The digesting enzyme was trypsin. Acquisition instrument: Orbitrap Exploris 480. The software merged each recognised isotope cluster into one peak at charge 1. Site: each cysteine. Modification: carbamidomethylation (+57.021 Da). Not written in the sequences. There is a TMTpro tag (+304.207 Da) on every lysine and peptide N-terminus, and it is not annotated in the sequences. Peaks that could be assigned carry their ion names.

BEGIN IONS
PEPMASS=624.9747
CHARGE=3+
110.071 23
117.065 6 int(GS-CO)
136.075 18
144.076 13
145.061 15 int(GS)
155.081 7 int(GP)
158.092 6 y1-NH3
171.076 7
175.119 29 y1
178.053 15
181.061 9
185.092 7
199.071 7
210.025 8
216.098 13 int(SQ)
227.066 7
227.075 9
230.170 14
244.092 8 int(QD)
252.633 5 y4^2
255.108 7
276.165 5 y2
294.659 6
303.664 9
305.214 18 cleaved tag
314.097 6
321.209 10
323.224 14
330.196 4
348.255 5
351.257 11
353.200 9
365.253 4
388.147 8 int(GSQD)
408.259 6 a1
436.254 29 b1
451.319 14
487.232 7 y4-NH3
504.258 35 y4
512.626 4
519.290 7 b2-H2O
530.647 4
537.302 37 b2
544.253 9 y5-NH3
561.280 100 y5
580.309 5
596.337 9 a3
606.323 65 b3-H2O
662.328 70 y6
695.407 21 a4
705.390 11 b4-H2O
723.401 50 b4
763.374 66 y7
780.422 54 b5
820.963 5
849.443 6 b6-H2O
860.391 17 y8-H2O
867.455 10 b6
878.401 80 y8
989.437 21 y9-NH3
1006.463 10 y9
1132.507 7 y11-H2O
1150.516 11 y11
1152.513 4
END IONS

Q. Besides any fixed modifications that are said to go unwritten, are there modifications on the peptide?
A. Nope.

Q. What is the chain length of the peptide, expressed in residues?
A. Number of residues: 15.

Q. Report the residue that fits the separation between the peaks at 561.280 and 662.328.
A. The gap is 101.048, which matches threonine (T), residue mass 101.048.

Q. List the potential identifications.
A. MTSVGSQDTTGPMTR
Probability: 99%

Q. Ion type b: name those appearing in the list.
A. b1, b2, b4, b5 and b6.

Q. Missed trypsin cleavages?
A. Zero missed sites.

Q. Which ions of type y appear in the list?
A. y1, y2, y4, y5, y6, y7, y8, y9 and y11.

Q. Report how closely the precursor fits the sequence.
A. We calculate m/z 624.9753, so the error is -1.0 ppm.